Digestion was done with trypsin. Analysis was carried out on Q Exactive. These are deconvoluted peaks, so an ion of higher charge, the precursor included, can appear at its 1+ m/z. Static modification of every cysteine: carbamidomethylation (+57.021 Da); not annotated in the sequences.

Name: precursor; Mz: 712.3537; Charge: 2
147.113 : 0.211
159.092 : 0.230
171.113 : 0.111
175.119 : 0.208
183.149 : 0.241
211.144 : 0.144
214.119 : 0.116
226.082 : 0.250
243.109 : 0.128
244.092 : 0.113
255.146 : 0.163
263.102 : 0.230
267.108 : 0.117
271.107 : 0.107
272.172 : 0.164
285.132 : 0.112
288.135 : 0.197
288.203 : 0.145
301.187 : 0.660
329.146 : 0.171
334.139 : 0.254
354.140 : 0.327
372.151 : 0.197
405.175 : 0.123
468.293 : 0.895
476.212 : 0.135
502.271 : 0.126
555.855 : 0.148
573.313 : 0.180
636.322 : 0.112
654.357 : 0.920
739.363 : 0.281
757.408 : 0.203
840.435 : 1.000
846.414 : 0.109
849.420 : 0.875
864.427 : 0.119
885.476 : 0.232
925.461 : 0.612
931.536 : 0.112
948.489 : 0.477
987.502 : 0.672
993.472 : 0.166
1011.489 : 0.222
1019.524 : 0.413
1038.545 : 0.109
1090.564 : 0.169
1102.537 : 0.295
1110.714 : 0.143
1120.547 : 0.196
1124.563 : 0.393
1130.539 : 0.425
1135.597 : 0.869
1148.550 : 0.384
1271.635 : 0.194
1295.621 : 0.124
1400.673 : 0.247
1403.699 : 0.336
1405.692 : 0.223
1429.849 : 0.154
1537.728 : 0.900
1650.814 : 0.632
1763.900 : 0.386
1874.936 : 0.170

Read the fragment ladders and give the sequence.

For the precursor at m/z 712.3537 in charge state 2+, the neutral mass is 1422.693 Da.

Here is the y series, read from the C-terminus and starting from water plus a proton (19.018):
y1 175.119: +156.101 = R
y? 502.271: +327.152 = a stretch of undetermined residues
y? 573.313: +71.042 = A
y? 849.420: +276.107 = a gap, perhaps E + F
y? 948.489: +99.069 = V
y? 1019.524: +71.035 = A
y? 1090.564: +71.040 = A
Last y ion to MH+: 333.14 = a gap, perhaps F + W

b ladder (N-terminus first), start = proton (1.007):
b2 263.102: +262.095 = a gap, perhaps D + F, or M + M
b3 334.139: +71.037 = A
b4 405.175: +71.036 = A
b5 476.212: +71.037 = A
b? 993.472: +517.260 = a stretch of undetermined residues
What is left from the last b ion to MH+ less water: 412.22 = a stretch of undetermined residues

Given the precursor mass, the b ion at 993.472 and the y ion at 502.271 break bonds that are 71.04 apart: A
Given the precursor mass, the b ion at 993.472 and the y ion at 175.119 break bonds that are 256.12 apart: tentatively Q + Q

Together the steps give (262.095 Da)AAAV(276.107 Da)AA(256.12 Da)R, with each open stretch written as its mass.

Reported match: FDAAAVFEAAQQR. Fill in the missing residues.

- FD: calculated 262.095, observed 262.095
- FE: calculated 276.111, observed 276.107
- QQ: calculated 256.117, observed 256.12
Total: 1422.689 Da calculated, 1422.693 Da from the precursor.

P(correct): 0.99
Peak annotations: y1 (175.12), b2 (263.10), b3 (334.14), b4 (405.18), b5 (476.21), y4 (502.27), y5 (573.31), y7 (849.42), y8 (948.49), b10 (993.47), y9 (1019.52), y10 (1090.56)